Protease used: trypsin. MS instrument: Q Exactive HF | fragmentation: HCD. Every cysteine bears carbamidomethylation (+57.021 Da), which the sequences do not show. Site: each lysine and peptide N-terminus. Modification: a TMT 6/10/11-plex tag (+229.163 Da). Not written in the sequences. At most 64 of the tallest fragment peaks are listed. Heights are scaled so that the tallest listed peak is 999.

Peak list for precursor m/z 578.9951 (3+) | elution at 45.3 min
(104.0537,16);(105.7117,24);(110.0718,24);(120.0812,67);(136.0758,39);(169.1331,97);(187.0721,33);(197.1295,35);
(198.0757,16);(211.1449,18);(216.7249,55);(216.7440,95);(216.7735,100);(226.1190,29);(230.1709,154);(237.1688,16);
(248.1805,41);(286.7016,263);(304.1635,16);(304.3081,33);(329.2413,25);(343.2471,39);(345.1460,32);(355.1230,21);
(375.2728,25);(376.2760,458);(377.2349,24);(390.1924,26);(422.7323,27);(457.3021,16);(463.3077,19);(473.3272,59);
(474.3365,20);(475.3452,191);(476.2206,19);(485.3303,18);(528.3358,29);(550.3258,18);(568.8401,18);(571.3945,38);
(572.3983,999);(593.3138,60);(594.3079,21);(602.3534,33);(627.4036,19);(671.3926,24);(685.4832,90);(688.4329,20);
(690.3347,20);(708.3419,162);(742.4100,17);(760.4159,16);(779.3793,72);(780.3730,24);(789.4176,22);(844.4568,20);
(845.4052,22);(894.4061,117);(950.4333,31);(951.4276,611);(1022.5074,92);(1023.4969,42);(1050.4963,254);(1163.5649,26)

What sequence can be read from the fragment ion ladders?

In neutral form, the 3+ precursor at m/z 578.9951 has a mass of 1733.963 Da.

y ions read from the C-terminal end; the starting point is water plus a proton (19.018):
y1 376.2760: +357.2582 = K(+229.16)
y2 475.3452: +99.0692 = V
y3 572.3983: +97.0531 = P
y4 685.4832: +113.0849 = L/I
Beyond the last y ion, up to the whole peptide (MH+): 1049.49 = an unread stretch

Take a proton (1.007) as the start and read the b series from the N-terminus:
b1 377.2349: +376.2276 = F with the terminal +229.16
b3 593.3138: +216.0789 = possibly D + T, or E + S
b4 708.3419: +115.0281 = D
b5 779.3793: +71.0374 = A
b6 894.4061: +115.0268 = D
b7 951.4276: +57.0215 = G
b8 1050.4963: +99.0687 = V

These singly charged ions give only part of the sequence: F<216.0789>DADGVLPVK. Read L as L or I.

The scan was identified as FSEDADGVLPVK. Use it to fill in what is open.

216.0789 = SE (calculated 216.075)
Its calculated mass is 1733.961 Da, and the precursor gives 1733.963.

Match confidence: firm, 99%
Peak labels: 376.28 = y(1)+, 475.35 = y(2)+, 572.40 = y(3)+, 286.70 = y(3)++, 685.48 = y(4)+, 343.25 = y(4)++, 377.23 = b(1)+, 593.31 = b(3)+, 708.34 = b(4)+, 779.38 = b(5)+, 894.41 = b(6)+, 951.43 = b(7)+, 1050.50 = b(8)+, 690.33 = b(4)-H2O+, 1022.51 = a(8)+, 169.13 = internal-PV-CO, 187.07 = internal-DA, 197.13 = internal-PV, 211.14 = internal-LP, 120.08 = imm. F, 230.17 = cleaved tag